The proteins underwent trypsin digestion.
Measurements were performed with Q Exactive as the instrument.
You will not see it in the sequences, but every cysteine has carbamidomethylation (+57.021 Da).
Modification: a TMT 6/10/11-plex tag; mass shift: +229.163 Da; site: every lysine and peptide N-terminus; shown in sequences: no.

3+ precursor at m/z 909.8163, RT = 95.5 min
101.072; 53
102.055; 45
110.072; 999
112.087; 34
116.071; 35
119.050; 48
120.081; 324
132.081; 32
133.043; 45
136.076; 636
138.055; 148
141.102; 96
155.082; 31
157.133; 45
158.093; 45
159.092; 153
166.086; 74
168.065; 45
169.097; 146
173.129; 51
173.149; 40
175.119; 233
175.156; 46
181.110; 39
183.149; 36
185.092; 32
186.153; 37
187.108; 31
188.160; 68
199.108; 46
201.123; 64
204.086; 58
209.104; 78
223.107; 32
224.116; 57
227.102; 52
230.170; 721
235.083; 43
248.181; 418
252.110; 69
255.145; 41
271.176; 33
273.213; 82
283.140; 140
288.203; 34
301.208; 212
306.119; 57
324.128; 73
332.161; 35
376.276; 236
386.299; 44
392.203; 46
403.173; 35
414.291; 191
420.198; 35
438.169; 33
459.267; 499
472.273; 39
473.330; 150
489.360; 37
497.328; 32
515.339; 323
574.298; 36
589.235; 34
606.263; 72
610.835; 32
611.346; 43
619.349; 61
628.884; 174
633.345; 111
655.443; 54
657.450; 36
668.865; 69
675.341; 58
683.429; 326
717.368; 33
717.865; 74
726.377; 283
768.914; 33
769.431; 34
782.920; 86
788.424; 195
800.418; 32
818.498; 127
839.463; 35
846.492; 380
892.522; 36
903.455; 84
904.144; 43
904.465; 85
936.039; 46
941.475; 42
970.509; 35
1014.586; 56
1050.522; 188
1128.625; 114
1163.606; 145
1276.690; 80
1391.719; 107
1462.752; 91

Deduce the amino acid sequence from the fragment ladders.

Given a precursor m/z of 909.8163 and a charge of 3+, the neutral mass equals 2726.427 Da.

y series (read from the C-terminus; start 19.018, water plus a proton):
y1 175.119: +156.101 = R
y2 288.203: +113.084 = L/I
y4 459.267: +171.064 = tentatively G + N, order unknown
y5 574.298: +115.031 = D
y6 675.341: +101.043 = T
y7 788.424: +113.083 = L/I
y8 903.455: +115.031 = D
y9 1050.522: +147.067 = F
y10 1163.606: +113.084 = L/I
y11 1276.690: +113.084 = L/I
y12 1391.719: +115.029 = D
y13 1462.752: +71.033 = A
From the final y ion to the whole peptide (MH+): 1264.68 = a stretch that the mass alone does not identify

b series from the N-terminal end, starting value H+ (1.007):
b1 301.208: +300.201 = A with the terminal +229.16
b2 414.291: +113.083 = L/I
b3 515.339: +101.048 = T
b5 683.429: +168.090 = tentatively A + P, order unknown
b6 846.492: +163.063 = Y
b8 1014.586: +168.094 = tentatively A + P, order unknown
b9 1128.625: +114.039 = N

Joining the ladders at b 1128.625 and y 1462.752: 137.06 = H

Result: ALT<gap 168.090>Y<gap 168.094>NHADLLFDLTD<gap 171.064>LR, incomplete where a mass is shown. L stands for leucine or isoleucine, which have the same mass.

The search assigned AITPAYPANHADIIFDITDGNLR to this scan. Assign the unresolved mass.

- PA: calculated 168.090, observed 168.090
- PA: calculated 168.090, observed 168.094
- GN: calculated 171.064, observed 171.064
Total: 2726.423 Da calculated, 2726.427 Da from the precursor.

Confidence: very strong
Peaks accounted for: 110.072 (immonium H); 112.087 (immonium R-NH3); 120.081 (immonium F); 136.076 (immonium Y); 141.102 (internal-PA-CO); 158.093 (y1-NH3); 169.097 (internal-PA); 175.119 (y1); 181.110 (internal-HA-CO); 199.108 (internal-TP); 209.104 (internal-HA); 224.116 (internal-NH-CO); 230.170 (cleaved tag); 252.110 (internal-NH); 271.176 (y2-NH3); 273.213 (a1); 283.140 (internal-PAN); 288.203 (y2); 301.208 (b1); 324.128 (internal-HAD); 332.161 (internal-PAY); 386.299 (a2); 414.291 (b2); 420.198 (internal-PANH); 459.267 (y4); 497.328 (b3-H2O); 515.339 (b3); 574.298 (y5); 606.263 (internal-PANHAD); 633.345 (b10 2+); 668.865 (b11 2+); 675.341 (y6); 683.429 (b5); 717.368 (b12-H2O 2+); 717.865 (b12-NH3 2+); 726.377 (b12 2+); 782.920 (b13 2+); 788.424 (y7); 800.418 (y14 2+); 818.498 (a6); 839.463 (b14 2+); 846.492 (b6); 903.455 (y8); 904.144 (precursor-NH3 3+); 904.465 (y8 iso1); 941.475 (y17 2+); 970.509 (b16 2+); 1014.586 (b8); 1050.522 (y9); 1128.625 (b9); 1163.606 (y10); 1276.690 (y11); 1391.719 (y12); 1462.752 (y13)